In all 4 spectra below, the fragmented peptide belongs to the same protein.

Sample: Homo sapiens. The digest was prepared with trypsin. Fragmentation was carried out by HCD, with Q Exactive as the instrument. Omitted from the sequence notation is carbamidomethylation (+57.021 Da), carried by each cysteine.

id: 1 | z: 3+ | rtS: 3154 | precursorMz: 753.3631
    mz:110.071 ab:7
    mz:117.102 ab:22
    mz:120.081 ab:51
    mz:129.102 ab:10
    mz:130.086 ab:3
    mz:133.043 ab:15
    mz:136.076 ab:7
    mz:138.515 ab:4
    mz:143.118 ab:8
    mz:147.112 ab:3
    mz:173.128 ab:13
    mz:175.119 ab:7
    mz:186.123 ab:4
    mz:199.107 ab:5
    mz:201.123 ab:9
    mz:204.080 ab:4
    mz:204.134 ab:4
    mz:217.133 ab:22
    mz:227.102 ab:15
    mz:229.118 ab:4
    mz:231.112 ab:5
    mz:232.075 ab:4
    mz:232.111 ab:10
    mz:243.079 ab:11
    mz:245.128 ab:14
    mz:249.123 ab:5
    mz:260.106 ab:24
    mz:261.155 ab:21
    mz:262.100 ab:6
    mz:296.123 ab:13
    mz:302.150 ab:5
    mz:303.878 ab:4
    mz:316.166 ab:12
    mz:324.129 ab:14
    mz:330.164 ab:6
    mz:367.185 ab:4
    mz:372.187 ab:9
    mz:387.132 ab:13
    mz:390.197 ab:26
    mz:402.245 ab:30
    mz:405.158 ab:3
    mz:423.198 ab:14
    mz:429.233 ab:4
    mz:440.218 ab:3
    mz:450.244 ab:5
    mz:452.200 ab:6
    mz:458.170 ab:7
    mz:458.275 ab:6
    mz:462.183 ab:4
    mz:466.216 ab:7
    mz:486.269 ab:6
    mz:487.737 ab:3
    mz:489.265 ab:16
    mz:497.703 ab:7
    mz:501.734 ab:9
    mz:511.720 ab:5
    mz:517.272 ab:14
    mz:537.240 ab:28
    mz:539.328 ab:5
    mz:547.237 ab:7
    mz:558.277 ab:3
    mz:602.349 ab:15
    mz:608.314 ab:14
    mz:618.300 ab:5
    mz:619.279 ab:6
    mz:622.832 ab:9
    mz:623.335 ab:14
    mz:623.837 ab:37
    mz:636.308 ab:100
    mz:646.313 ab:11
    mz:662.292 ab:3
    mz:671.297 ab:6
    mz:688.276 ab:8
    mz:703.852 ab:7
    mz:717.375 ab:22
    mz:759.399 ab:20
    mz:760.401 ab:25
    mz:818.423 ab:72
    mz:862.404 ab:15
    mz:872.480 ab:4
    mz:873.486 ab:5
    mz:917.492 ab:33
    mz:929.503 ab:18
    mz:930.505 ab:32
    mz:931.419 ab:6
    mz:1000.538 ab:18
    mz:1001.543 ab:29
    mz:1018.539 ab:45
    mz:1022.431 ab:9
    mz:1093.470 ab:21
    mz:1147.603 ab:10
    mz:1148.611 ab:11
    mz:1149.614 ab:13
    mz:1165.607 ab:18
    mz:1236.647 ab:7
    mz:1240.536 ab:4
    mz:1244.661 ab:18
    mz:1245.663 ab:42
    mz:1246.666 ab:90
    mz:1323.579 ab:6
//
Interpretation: AN[Deamidated]HVNVPECAFTVTDLVEGGK (95%)
Peak assignments: {"110.07": "H immonium", "120.08": "F immonium", "129.10": "y1-H2O", "130.09": "y1-NH3", "133.04": "C(cam) immonium", "147.11": "y1", "173.13": "internal TV-CO", "186.12": "y2-H2O", "199.11": "internal PE-CO", "201.12": "internal TV", "204.08": "internal CA-CO", "204.13": "y2", "227.10": "internal PE", "229.12": "internal DL", "231.11": "internal FT-H2O", "232.08": "internal CA", "249.12": "internal FT", "261.16": "y3", "324.13": "b3", "330.16": "internal TDL", "367.19": "b7²⁺", "372.19": "y4-H2O", "387.13": "internal PEC", "390.20": "y4", "423.20": "b4", "429.23": "internal VTDL", "450.24": "y9-H2O²⁺", "458.17": "internal PECA", "489.27": "y5", "511.72": "b9²⁺", "537.24": "b5", "547.24": "b10²⁺", "602.35": "y6", "608.31": "a6", "618.30": "b6-H2O", "619.28": "b6-NH3", "636.31": "b6", "662.29": "b12-H2O²⁺", "671.30": "b12²⁺", "717.38": "y7", "818.42": "y8", "862.40": "b8", "917.49": "y9", "1018.54": "y10", "1022.43": "b9", "1093.47": "b10", "1147.60": "y11-H2O", "1148.61": "y11-H2O M+1", "1149.61": "y11-H2O M+2", "1165.61": "y11", "1236.65": "y12", "1240.54": "b11", "1323.58": "b12-H2O"}

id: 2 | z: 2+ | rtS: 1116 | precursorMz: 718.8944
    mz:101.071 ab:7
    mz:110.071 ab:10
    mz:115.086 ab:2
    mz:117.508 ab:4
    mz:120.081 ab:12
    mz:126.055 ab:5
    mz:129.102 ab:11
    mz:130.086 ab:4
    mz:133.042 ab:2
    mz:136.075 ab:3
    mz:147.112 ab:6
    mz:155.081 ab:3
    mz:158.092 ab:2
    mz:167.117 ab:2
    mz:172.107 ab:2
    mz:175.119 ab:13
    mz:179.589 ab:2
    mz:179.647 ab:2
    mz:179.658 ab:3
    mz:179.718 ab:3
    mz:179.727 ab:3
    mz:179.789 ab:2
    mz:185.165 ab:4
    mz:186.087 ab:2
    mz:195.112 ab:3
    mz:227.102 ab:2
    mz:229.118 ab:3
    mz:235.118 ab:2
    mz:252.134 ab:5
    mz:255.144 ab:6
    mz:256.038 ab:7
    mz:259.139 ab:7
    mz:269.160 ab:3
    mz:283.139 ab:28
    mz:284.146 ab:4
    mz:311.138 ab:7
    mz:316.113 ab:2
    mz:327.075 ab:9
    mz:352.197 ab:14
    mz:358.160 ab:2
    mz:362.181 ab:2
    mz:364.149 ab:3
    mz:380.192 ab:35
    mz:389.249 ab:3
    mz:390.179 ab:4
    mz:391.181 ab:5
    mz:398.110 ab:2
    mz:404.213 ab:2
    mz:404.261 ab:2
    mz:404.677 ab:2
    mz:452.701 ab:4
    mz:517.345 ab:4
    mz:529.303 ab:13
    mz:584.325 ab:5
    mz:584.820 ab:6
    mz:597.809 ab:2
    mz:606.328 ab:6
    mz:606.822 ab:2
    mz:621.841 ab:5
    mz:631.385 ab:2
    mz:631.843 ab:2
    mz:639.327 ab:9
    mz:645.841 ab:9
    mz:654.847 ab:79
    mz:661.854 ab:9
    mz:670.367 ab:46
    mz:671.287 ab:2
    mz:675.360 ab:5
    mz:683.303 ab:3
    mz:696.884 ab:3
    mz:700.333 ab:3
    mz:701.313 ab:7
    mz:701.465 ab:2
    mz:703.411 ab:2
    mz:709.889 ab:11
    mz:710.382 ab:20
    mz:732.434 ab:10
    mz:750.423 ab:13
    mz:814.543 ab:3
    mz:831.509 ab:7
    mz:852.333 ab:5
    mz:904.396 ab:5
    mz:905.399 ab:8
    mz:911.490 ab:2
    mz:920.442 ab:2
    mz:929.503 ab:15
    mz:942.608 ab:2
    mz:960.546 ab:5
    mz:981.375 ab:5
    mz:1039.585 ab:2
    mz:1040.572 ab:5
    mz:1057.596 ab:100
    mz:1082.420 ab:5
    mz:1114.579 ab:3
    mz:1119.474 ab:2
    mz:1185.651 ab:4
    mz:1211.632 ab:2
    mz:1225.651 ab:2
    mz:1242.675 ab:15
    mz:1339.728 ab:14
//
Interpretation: PPGQPEVTNITRK (99%)
Peak assignments: {"101.07": "Q immonium", "129.10": "y1-H2O", "130.09": "y1-NH3", "147.11": "y1", "155.08": "internal PG", "158.09": "internal GQ-CO", "167.12": "a2", "186.09": "internal GQ", "195.11": "b2", "227.10": "internal PE", "229.12": "internal EV", "252.13": "b3", "283.14": "internal PGQ", "352.20": "a4", "362.18": "b4-H2O", "380.19": "b4", "404.26": "y3", "517.35": "y4", "529.30": "y9²⁺", "584.33": "y10-H2O²⁺", "584.82": "y10-NH3²⁺", "621.84": "y11²⁺", "631.39": "y5", "645.84": "b12²⁺", "661.85": "y12-NH3²⁺", "670.37": "y12²⁺", "709.89": "prec-H2O²⁺", "710.38": "prec-NH3²⁺", "732.43": "y6", "831.51": "y7", "920.44": "b9", "960.55": "y8", "1039.59": "y9-H2O", "1040.57": "y9-NH3", "1057.60": "y9", "1185.65": "y10", "1225.65": "y11-NH3", "1242.68": "y11", "1339.73": "y12"}

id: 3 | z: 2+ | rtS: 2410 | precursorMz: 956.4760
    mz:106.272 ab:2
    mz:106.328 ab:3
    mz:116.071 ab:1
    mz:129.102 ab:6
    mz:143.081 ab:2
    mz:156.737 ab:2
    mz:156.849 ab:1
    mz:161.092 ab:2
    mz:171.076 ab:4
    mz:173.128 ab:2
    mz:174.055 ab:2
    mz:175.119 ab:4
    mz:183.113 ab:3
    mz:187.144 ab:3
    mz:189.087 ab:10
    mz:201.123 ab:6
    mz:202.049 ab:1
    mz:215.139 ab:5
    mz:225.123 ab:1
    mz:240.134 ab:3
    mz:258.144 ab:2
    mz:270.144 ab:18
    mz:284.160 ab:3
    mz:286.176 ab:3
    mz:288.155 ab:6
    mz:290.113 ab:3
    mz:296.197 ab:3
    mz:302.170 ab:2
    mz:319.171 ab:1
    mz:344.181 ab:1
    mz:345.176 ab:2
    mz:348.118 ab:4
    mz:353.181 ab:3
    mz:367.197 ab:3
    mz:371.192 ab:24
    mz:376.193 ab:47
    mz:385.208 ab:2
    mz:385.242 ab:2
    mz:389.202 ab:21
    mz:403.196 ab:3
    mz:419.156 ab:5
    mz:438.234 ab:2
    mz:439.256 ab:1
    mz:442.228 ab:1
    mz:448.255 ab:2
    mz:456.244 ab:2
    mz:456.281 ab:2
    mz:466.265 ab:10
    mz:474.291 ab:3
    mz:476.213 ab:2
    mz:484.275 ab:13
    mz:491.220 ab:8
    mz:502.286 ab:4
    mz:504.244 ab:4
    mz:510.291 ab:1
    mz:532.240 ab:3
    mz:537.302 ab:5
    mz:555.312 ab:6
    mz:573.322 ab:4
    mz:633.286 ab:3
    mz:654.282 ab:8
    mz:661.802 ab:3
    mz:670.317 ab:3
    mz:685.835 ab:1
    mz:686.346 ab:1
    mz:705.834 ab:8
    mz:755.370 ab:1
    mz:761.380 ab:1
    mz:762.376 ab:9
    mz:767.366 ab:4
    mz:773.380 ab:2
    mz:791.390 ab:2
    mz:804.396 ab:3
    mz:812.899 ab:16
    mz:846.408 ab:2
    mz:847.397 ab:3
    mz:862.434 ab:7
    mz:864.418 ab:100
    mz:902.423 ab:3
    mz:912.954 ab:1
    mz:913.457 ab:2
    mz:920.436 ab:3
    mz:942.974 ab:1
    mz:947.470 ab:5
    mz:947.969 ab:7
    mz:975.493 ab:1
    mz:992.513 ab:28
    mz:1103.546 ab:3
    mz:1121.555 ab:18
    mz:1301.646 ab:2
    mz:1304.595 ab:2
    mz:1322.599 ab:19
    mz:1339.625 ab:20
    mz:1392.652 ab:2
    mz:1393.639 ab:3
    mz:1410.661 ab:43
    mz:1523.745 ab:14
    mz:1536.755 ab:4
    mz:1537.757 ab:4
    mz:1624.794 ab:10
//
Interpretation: STVTLAW[Dioxidation]EKPLYDGGSR (90%)
Peak assignments: {"161.09": "a2", "171.08": "b2-H2O", "173.13": "internal TV-CO", "175.12": "y1", "183.11": "internal TV-H2O", "187.14": "internal TL-CO", "189.09": "b2", "201.12": "internal TV", "215.14": "internal TL", "240.13": "internal EK-H2O", "258.14": "internal EK", "270.14": "b3-H2O", "284.16": "internal TVT-H2O", "286.18": "internal TLA", "288.16": "b3", "290.11": "internal AW[Dioxidation]", "302.17": "internal TVT", "319.17": "y3", "348.12": "internal W[Dioxidation]E", "371.19": "b4-H2O", "376.19": "y4", "385.24": "internal VTLA", "389.20": "b4", "403.20": "internal LAW[Dioxidation]", "419.16": "internal AW[Dioxidation]E", "474.29": "a5", "476.21": "internal W[Dioxidation]EK", "484.28": "b5-H2O", "491.22": "y5", "502.29": "b5", "504.24": "internal TLAW[Dioxidation]", "532.24": "internal LAW[Dioxidation]E", "555.31": "b6-H2O", "573.32": "b6", "654.28": "y6", "661.80": "y11-NH3²⁺", "670.32": "y11²⁺", "705.83": "y12²⁺", "762.38": "y13²⁺", "767.37": "y7", "773.38": "b7-H2O", "791.39": "b7", "812.90": "y14²⁺", "846.41": "y8-H2O", "847.40": "y8-NH3", "862.43": "y15²⁺", "864.42": "y8", "902.42": "b8-H2O", "912.95": "y16²⁺", "913.46": "y16²⁺ M+1", "920.44": "b8", "947.47": "prec-H2O²⁺", "947.97": "prec-H2O²⁺ M+1", "975.49": "y9-NH3", "992.51": "y9", "1103.55": "y10-H2O", "1121.56": "y10", "1322.60": "y11-NH3", "1339.63": "y11", "1392.65": "y12-H2O", "1393.64": "y12-NH3", "1410.66": "y12", "1523.75": "y13", "1536.76": "b13", "1537.76": "b13 M+1", "1624.79": "y14"}

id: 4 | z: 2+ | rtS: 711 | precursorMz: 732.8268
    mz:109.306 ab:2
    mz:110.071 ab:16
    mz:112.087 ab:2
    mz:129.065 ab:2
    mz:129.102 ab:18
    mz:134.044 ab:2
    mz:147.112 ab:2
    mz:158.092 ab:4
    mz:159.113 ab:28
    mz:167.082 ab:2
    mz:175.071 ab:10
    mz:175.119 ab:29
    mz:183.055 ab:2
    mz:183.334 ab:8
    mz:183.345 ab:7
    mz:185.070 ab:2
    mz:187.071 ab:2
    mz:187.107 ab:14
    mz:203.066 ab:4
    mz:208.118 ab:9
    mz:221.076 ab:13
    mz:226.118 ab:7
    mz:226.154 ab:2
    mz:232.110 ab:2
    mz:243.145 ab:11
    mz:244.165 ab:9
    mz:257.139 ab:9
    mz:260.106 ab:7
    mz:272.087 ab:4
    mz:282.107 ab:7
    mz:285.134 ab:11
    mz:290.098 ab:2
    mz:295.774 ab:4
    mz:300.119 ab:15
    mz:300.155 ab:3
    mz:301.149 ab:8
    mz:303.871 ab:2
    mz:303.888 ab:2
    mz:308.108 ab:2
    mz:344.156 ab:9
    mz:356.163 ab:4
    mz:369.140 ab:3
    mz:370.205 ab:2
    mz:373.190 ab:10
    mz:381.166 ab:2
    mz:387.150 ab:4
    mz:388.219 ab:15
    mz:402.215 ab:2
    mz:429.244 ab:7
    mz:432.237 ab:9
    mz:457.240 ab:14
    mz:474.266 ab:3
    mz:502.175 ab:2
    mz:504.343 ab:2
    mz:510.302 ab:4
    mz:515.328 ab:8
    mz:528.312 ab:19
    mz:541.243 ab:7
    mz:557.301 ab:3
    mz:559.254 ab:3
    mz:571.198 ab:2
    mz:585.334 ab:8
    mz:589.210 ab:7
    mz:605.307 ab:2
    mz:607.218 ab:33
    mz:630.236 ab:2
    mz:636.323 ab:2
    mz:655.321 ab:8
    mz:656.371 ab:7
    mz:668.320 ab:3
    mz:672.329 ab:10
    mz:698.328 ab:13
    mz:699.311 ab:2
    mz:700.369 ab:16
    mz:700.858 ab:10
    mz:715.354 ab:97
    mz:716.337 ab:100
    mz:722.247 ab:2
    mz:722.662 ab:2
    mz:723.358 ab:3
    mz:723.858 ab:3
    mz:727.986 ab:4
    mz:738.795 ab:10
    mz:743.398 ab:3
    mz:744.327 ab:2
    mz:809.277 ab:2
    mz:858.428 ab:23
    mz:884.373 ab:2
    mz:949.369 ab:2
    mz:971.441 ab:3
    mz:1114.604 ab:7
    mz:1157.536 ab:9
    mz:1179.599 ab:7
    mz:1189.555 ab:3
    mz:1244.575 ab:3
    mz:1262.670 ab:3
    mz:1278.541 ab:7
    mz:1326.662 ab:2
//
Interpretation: SVNKVGASDPSDSSD (99%)
Peak assignments: {"134.04": "y1", "159.11": "a2", "187.11": "b2", "203.07": "y2-H2O", "221.08": "y2", "282.11": "internal SDP-H2O", "290.10": "y3-H2O", "300.12": "internal SDP", "301.15": "b3", "308.11": "y3", "387.15": "internal SDPS", "429.24": "b4", "510.30": "b5-H2O", "528.31": "b5", "585.33": "b6", "589.21": "y6-H2O", "607.22": "y6", "656.37": "b7", "722.25": "y7", "743.40": "b8", "809.28": "y8", "858.43": "b9", "1157.54": "b12", "1244.58": "b13", "1278.54": "y13"}

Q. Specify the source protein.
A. Titin (TTN, Q8WZ42).